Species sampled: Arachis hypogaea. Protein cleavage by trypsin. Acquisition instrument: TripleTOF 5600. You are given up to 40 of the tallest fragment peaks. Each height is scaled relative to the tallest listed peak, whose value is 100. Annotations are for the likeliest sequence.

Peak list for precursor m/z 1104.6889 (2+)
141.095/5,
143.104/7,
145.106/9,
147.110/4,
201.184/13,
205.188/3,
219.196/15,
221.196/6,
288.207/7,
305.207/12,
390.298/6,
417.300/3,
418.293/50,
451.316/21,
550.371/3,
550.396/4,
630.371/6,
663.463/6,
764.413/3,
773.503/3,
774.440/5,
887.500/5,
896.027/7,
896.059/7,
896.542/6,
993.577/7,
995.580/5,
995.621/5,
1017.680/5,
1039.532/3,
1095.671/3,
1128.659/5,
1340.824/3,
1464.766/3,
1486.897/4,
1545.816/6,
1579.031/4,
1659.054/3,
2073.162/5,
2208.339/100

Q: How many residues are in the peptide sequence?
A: 11 residues long.

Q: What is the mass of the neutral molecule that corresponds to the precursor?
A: The calculation (m/z − 1.00728) × 2 returns 2207.363 Da.

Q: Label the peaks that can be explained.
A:
ion	m/z
y1 +K[iTRAQ8plex]	451.316
y3 +IV	663.463
y6 +ILQ	1017.680
y8 +K[iTRAQ8plex]E	1579.031
y10++ +PD	896.059
b1 +[iTRAQ8plex]-I	418.293
b3 +PD	630.371
a1	390.298

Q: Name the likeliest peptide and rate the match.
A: [iTRAQ8plex]-IPDK[iTRAQ8plex]EILQIVK[iTRAQ8plex] (confidence 0.99)

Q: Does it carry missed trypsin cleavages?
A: 1, located after K4.

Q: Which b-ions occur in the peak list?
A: b1 and b3.